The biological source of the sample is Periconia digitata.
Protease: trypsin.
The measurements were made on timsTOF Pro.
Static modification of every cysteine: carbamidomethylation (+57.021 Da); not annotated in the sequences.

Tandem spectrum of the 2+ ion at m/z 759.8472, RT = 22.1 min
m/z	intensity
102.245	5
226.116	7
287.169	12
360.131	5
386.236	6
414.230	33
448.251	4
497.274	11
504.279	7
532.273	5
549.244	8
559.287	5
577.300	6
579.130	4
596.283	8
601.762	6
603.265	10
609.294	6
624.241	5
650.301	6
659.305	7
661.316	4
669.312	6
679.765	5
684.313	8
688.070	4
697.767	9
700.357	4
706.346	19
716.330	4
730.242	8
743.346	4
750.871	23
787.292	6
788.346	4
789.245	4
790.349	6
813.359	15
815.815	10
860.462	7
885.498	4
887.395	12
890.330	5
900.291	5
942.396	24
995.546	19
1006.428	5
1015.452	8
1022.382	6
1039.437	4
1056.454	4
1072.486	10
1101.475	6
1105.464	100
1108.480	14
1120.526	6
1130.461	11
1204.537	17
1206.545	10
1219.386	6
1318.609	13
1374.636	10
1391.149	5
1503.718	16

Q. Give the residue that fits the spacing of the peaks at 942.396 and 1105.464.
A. The two peaks differ by 163.068; this matches tyrosine (Y), residue mass 163.063.

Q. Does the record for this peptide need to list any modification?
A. None to report.

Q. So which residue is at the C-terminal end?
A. Lysine, K.

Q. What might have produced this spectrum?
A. SGGLVYEYTEEGSK
Chance of being right: 99%

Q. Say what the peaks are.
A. 549.24 = y5; 650.30 = y6 +T; 813.36 = y7 +Y; 942.40 = y8 +E; 1105.46 = y9 +Y; 1204.54 = y10 +V; 659.31 = y11++ +L; 1374.64 = y12 +G; 716.33 = y13++ +G; 414.23 = b5; 577.30 = b6 +Y; 706.35 = b7 +E; 559.29 = b6-H2O; 386.24 = a5

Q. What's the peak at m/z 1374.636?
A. m/z 1374.636, ion y12, the last 12 residues (GLVYEYTEEGSK), charge 1+.

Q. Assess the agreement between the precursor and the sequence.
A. Calculated m/z: 759.8516; error: -5.7 ppm.

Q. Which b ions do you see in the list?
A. b5, b6 and b7.

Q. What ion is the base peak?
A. That's y9 at m/z 1105.464, in other words the last 9 residues (YEYTEEGSK), charge 1+.